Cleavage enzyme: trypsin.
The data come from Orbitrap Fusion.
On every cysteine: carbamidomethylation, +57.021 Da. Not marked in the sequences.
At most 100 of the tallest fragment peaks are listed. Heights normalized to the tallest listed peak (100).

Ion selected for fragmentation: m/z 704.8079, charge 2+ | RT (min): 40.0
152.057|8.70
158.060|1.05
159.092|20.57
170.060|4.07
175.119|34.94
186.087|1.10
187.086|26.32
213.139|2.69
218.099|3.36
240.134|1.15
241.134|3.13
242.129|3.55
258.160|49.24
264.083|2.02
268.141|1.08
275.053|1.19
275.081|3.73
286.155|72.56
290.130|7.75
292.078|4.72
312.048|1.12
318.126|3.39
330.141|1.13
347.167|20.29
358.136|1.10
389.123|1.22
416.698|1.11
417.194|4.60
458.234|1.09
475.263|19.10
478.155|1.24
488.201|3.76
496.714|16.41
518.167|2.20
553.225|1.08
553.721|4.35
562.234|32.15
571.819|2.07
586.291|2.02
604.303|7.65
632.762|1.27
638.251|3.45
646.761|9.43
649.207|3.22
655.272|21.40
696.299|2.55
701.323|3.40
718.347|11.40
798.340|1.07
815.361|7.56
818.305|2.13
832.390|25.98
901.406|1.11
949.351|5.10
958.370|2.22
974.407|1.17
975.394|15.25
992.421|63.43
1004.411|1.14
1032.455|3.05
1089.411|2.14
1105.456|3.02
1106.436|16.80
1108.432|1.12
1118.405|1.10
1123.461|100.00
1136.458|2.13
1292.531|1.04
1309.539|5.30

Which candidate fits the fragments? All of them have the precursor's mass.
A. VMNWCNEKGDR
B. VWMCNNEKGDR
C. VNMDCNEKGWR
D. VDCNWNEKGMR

B; VWMCNNEKGDR. Looking at matched b and y ions, we get 7 for A, 15 for B, 3 for C and 3 for D.

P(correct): 0.99
Explained peaks:
175.119 y1
347.167 y3
475.263 y4
604.303 y5
718.347 y6
832.390 y7
416.698 y7^2
992.421 y8
496.714 y8^2
1123.461 y9
562.234 y9^2
1309.539 y10
655.272 y10^2
286.155 b2
417.194 b3
330.141 y3-17
458.234 y4-17
586.291 y5-18
701.323 y6-17
815.361 y7-17
974.407 y8-18
975.394 y8-17
488.201 y8-17^2
1105.456 y9-18
1106.436 y9-17
553.225 y9-18^2
553.721 y9-17^2
646.761 y10-17^2
268.141 b2-18
258.160 a2
696.299 parent-17^2
264.083 int(MC-28)
275.081 int(CN)
290.130 int(WM-28)
292.078 int(MC)
318.126 int(WM)
358.136 int(NNE)
389.123 int(CNN)
478.155 int(WMC)
518.167 int(CNNE)
159.092 immonium W